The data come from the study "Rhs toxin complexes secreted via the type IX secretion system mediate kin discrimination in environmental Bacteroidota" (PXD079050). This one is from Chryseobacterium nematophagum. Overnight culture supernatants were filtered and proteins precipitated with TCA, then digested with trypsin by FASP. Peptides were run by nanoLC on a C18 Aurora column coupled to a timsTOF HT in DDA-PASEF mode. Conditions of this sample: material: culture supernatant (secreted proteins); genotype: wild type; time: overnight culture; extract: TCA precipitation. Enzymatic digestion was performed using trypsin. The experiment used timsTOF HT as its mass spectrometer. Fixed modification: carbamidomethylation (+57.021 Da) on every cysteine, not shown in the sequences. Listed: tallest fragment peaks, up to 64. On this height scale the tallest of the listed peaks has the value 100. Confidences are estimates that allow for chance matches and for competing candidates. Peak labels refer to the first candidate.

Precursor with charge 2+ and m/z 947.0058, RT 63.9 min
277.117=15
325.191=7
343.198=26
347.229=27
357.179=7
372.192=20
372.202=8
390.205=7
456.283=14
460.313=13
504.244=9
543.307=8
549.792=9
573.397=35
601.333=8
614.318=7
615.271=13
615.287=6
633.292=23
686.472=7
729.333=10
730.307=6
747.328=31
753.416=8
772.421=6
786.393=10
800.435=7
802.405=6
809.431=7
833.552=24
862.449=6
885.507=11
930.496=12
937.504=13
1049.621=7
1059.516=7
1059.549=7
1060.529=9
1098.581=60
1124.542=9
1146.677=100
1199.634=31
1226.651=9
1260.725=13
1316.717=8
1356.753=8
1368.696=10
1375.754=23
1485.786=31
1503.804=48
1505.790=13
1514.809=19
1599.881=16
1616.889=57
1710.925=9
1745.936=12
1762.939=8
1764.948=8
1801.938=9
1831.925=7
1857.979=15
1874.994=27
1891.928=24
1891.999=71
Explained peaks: 347.229 [y3 +SIK] | 460.313 [y4 +L] | 573.397 [y5 +L] | 686.472 [y6 +I] | 833.552 [y7 +F] | 1049.621 [y9 +SE] | 1146.677 [y10 +P] | 1260.725 [y11 +N] | 1375.754 [y12 +N[Deamidated]] | 1503.804 [y13 +Q] | 1616.889 [y14 +L] | 277.117 [b2 +EF] | 390.205 [b3 +L] | 633.292 [b5 +QN[Deamidated]] | 747.328 [b6 +N] | 1485.786 [y13-H2O] | 1599.881 [y14-NH3] | 800.435 [y14-NH3++] | 1745.936 [y15-H2O] | 372.192 [b3-H2O] | 615.271 [b5-H2O] | 729.333 [b6-H2O] | 730.307 [b6-NH3] | 357.179 [int LQN[Deamidated]] | 504.244 [int FLQN[Deamidated]]
Assignment: EFLQN[Deamidated]NPSEFILLSIK
Probability: 65%
Not ruled out: EFLQ[Deamidated]NNPSEFILLSIK (prob. 30%)
Positional isomers that this scan does not fully resolve.
Precursor neutral mass: 1891.997 Da